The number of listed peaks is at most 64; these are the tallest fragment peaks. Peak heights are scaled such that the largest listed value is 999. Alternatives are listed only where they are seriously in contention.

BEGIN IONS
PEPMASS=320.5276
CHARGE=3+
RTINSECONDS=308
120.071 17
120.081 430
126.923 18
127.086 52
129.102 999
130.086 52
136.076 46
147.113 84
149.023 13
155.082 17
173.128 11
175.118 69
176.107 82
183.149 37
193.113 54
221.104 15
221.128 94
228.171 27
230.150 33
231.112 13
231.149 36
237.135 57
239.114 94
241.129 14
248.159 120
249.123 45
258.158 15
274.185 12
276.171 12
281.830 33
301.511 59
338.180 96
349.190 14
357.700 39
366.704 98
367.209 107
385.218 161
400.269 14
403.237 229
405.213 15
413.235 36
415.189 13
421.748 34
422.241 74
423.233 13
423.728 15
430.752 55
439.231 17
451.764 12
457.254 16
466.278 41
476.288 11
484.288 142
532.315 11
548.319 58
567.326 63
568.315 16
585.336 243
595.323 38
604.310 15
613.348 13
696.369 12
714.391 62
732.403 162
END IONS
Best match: VKFTVHTK [0.99]
Molecular formula: C45H74N12O11
Share of listed intensity explained: 77%
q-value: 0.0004
Source protein: Sorting nexin (Snx6, A0A2B4RPA5)
Measured neutral mass: 958.561 Da
Ion assignments:
m/z 120.081: immonium F
m/z 129.102: y1-18
m/z 130.086: y1-17
m/z 147.113: y1
m/z 193.113: y3^2
m/z 221.104: internal HT-18
m/z 221.128: internal FT-28
m/z 228.171: b2
m/z 230.150: y2-18
m/z 231.112: internal FT-18
m/z 237.135: internal VH
m/z 239.114: internal HT
m/z 248.159: y2
m/z 249.123: internal FT
m/z 276.171: internal KF
m/z 338.180: internal TVH
m/z 357.700: y6-18^2
m/z 366.704: y6^2
m/z 367.209: y3-18
m/z 385.218: y3
m/z 421.748: y7-18^2
m/z 422.241: y7-17^2
m/z 430.752: y7^2
m/z 439.231: internal TVHT
m/z 466.278: y4-18
m/z 476.288: b4
m/z 484.288: y4
m/z 567.326: y5-18
m/z 568.315: y5-17
m/z 585.336: y5
m/z 714.391: y6-18
m/z 732.403: y6

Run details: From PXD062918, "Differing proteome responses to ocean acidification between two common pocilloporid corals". Species sampled: Stylophora pistillata. Tissue lysed in 5% SDS buffer with grinding and sonication, reduced (DTT), alkylated (IAA), ethanol-precipitated, digested with trypsin, C18 SPE desalted; label-free LC-MS/MS on Q Exactive HF (P. damicornis) and Orbitrap Fusion Lumos. Protein cleavage by trypsin. Method used for fragmentation: HCD.